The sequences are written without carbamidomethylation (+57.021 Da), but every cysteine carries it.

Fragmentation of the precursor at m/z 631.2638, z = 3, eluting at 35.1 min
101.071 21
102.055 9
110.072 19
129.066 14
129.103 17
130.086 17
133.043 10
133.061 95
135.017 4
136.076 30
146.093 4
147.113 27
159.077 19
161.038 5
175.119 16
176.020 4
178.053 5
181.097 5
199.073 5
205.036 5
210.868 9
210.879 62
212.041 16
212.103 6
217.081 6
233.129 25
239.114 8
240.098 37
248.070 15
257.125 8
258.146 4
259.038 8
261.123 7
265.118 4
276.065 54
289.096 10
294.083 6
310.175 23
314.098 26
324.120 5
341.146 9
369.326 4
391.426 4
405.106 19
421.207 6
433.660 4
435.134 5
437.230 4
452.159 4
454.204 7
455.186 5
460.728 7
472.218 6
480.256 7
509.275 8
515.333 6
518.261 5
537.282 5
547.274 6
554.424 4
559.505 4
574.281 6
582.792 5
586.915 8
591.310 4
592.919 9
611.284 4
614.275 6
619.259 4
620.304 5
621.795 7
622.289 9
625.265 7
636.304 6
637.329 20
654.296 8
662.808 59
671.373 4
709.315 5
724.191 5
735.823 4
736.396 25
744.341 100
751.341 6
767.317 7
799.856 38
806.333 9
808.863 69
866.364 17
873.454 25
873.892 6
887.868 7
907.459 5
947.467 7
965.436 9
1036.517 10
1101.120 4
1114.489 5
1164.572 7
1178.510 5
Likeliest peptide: DCEYCQYHVQAQYK
Estimated confidence: secure, 99%
Chemical formula: C81H114N22O27S2; Theoretical neutral mass: 1890.7665 Da; Bond coverage: 12 of 13; Species: Homo sapiens; Precursor neutral mass: 1890.770 Da; Order not shown by the fragments: A11-Q12
Peak assignments:
147.113 y1
310.175 y2
509.275 y4
637.329 y5
736.396 y6
873.454 y7
437.230 y7^2+
1036.517 y8
1164.572 y9
582.792 y9^2+
662.808 y10^2+
744.341 y11^2+
808.863 y12^2+
592.919 y13^3+
276.065 b2
405.106 b3
129.103 y1-H2O
130.086 y1-NH3
421.207 y3-NH3
620.304 y5-NH3
574.281 y9-NH3^2+
654.296 y10-NH3^2+
735.823 y11-NH3^2+
799.856 y12-H2O^2+
248.070 a2
625.265 precursor-H2O^3+
289.096 internal-CQ
452.159 internal-YCQ
101.071 imm. Q
102.055 imm. E
110.072 imm. H
133.043 imm. C(cam)
136.076 imm. Y

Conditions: The sample material stems from Homo sapiens. Experimental condition: strain: U2OS; material: cells; method: Q Exactive HF; fraction: F1. Digestion: trypsin. Ion dissociation was performed by HCD.